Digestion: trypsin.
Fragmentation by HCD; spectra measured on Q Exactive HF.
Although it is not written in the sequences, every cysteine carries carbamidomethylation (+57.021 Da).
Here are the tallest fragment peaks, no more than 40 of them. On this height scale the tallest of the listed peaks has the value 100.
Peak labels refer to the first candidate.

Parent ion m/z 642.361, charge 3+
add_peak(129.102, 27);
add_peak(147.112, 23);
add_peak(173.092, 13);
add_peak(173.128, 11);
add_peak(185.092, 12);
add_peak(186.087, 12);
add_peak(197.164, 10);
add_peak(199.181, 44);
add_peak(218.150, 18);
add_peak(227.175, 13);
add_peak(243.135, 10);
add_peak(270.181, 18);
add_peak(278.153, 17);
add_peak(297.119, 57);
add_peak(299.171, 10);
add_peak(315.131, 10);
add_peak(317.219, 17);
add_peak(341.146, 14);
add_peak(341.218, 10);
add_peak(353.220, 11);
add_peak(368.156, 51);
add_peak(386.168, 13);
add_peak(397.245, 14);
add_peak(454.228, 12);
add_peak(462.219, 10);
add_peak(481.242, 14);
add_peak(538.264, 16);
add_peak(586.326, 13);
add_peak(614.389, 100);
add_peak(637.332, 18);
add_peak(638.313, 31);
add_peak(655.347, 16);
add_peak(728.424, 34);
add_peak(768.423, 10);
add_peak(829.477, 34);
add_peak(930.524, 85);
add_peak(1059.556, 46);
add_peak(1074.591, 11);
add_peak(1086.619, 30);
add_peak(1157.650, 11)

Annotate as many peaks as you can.
y1 +K 147.112
y2 +A 218.150
y3 +V 317.219
y6 +PSL 614.389
y7 +N 728.424
y8 +T 829.477
y9 +T 930.524
y11 +GV 1086.619
y12 +A 1157.650
b3 +EAN 315.131
b4 +A 386.168
b7 +LGV 655.347
b8 +L 768.423
y1-18 129.102
b3-18 297.119
b4-18 368.156
b5-18 481.242
b6-18 538.264
b7-18 637.332
b7-17 638.313
a2 173.092
internal PS 185.092
internal AN 186.087
internal LGV 270.181
internal NAL 299.171
internal ALGV 341.218
internal PSLV 397.245

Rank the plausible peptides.
1) EANALGVLAGVTTNPSLVAK (prob. 99%)

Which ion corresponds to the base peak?
It is y6 at m/z 614.389: the last 6 residues (PSLVAK), charge 1+.

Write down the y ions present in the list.
y1, y2, y3, y6, y7, y8, y9, y11 and y12.

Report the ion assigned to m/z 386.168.
m/z 386.168 is due to b4, that is, the first 4 residues (EANA), charge 1+.